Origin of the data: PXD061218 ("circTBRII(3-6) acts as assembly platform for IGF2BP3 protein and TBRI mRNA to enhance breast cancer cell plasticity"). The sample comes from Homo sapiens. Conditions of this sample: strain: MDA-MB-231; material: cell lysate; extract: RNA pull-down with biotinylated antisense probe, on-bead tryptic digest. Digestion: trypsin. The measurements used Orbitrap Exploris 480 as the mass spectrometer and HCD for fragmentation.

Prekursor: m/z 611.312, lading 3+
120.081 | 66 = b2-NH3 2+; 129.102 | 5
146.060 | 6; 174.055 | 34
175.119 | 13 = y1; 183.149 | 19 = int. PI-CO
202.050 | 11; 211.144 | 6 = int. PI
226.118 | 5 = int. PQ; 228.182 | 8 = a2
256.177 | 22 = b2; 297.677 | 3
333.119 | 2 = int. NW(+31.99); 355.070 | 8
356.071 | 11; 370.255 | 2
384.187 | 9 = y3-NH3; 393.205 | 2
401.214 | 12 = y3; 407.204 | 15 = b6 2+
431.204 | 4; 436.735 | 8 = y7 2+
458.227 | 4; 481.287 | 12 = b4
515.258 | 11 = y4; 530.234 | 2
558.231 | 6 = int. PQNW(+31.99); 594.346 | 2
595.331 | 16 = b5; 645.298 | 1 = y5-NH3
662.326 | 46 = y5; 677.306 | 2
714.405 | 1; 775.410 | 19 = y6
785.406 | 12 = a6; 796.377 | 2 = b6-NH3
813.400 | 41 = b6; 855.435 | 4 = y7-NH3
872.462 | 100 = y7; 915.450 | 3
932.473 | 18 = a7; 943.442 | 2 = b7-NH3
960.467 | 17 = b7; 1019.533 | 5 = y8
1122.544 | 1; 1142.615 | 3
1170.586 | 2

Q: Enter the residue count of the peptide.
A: Residues: 14.

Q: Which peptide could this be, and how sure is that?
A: RVPQNW(+31.99)FPIFNPER - good